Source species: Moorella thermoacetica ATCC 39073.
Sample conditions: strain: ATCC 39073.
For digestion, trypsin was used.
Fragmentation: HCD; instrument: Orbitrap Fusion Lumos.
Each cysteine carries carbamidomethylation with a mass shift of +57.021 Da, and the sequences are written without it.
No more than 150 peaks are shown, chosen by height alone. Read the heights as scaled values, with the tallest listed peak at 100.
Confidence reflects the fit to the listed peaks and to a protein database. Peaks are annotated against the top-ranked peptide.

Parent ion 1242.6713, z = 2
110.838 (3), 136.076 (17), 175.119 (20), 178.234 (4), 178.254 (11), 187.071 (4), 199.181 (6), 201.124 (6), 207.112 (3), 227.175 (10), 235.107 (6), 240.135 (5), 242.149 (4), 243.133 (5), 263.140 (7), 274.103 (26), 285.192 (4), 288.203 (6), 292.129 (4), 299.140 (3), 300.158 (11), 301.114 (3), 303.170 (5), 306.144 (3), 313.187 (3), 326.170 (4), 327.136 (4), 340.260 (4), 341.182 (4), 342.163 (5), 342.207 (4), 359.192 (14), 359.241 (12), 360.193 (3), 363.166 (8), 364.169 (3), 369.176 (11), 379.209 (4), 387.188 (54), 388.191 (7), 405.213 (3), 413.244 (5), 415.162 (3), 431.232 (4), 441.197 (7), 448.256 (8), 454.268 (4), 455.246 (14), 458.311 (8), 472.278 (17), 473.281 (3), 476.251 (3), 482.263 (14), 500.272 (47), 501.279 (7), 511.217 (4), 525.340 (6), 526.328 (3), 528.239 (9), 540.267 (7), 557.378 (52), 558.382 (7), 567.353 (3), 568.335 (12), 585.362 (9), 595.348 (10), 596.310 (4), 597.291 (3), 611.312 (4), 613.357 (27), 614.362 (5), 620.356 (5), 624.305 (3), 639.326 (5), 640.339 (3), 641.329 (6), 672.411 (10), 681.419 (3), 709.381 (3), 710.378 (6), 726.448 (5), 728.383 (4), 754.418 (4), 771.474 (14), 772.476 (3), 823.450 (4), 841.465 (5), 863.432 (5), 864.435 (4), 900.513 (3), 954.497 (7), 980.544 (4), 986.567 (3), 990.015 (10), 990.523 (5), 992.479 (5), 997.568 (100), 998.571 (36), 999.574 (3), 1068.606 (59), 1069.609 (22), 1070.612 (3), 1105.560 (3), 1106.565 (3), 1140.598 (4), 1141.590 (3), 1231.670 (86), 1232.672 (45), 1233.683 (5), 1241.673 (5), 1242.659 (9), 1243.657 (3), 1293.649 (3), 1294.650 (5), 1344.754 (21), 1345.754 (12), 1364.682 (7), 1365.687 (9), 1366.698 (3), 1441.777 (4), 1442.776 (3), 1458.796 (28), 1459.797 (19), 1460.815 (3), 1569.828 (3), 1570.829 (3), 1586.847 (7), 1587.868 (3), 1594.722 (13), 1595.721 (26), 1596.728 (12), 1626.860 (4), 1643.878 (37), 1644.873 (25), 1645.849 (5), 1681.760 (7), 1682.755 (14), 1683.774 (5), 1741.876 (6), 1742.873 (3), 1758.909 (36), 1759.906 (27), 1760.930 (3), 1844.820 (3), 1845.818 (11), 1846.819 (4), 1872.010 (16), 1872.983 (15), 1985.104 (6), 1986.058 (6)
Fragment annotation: 136.076 imm Y, 175.119 y1, 187.071 internal GE, 199.181 internal IL-CO, 201.124 b2, 207.112 internal YA-CO, 227.175 internal IL, 235.107 internal YA, 240.135 b3-H2O, 243.133 internal EI, 274.103 internal SGE, 288.203 y2, 300.158 internal GEI, 301.114 internal DGQ, 326.170 internal PEV, 340.260 internal ILL, 359.192 a4, 359.241 y3, 360.193 a4 iso1, 369.176 b4-H2O, 387.188 b4, 388.191 b4 iso1, 441.197 internal PEVD, 458.311 y4, 472.278 a5, 473.281 a5 iso1, 482.263 b5-H2O, 500.272 b5, 501.279 b5 iso1, 540.267 internal PEVDV, 557.378 y5, 558.382 y5 iso1, 585.362 a6, 595.348 b6-H2O, 613.357 b6, 614.362 b6 iso1, 672.411 y6, 726.448 b7, 771.474 y7, 772.476 y7 iso1, 823.450 b8-H2O, 841.465 b8, 900.513 y8, 980.544 y9-NH3, 997.568 y9, 998.571 y9 iso1, 999.574 y9 iso2, 1068.606 y10, 1069.609 y10 iso1, 1070.612 y10 iso2, 1140.598 b11, 1231.670 y11, 1232.672 y11 iso1, 1233.683 y11 iso2, 1344.754 y12, 1345.754 y12 iso1, 1441.777 y13-NH3, 1442.776 y13-NH3 iso1, 1458.796 y13, 1459.797 y13 iso1, 1569.828 y14-NH3, 1570.829 y14-NH3 iso1, 1586.847 y14, 1626.860 y15-NH3, 1643.878 y15, 1644.873 y15 iso1, 1741.876 y16-NH3, 1742.873 y16-NH3 iso1, 1758.909 y16, 1759.906 y16 iso1
Peptide call: ISGEILLDGQNIYAPEVDVVALR - very strong, 99%
Modifications: none; Formula: C111H182N28O36; Calculated mass: 2483.3272 Da; Precursor mass error: +0.4 ppm; Intensity explained: 70%; Backbone bonds with an ion: 20 of 22; Order not shown by the fragments: I1-S2, G3-E4